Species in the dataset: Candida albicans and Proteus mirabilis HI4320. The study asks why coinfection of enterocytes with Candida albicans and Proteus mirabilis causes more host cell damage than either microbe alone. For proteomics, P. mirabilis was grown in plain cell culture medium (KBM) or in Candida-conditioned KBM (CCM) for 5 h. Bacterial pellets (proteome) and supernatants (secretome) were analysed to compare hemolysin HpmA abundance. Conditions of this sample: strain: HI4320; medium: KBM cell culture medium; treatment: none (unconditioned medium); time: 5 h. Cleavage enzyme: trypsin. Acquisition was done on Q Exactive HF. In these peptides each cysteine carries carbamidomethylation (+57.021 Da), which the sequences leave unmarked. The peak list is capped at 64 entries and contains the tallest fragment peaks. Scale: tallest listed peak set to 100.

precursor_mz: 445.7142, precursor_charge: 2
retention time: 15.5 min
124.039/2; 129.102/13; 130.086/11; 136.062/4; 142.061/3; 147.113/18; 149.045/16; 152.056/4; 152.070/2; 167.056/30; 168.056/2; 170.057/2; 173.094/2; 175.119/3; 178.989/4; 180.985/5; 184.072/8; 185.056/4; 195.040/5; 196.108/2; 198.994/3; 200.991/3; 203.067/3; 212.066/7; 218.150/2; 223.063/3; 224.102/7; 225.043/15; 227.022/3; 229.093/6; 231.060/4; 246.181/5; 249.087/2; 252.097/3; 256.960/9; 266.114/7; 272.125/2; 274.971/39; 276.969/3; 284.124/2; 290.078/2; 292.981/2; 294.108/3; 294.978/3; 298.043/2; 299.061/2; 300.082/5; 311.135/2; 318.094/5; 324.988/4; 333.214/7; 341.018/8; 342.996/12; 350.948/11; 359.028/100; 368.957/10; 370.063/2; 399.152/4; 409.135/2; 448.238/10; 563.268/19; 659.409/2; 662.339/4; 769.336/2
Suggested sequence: NNVDDSVK, confident, 99%
Mass error: -0.3 ppm; Intensity explained: 21%; Bond coverage: 6 of 7; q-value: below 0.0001; Source protein: DNA protection during starvation protein (dps, B4ESX1); Stretches of unproven order: none
Peak annotations: 129.102: y1-H2O, 130.086: y1-NH3, 147.113: y1, 212.066: b2-NH3, 229.093: b2, 246.181: y2, 311.135: b3-NH3, 333.214: y3, 448.238: y4, 563.268: y5, 662.339: y6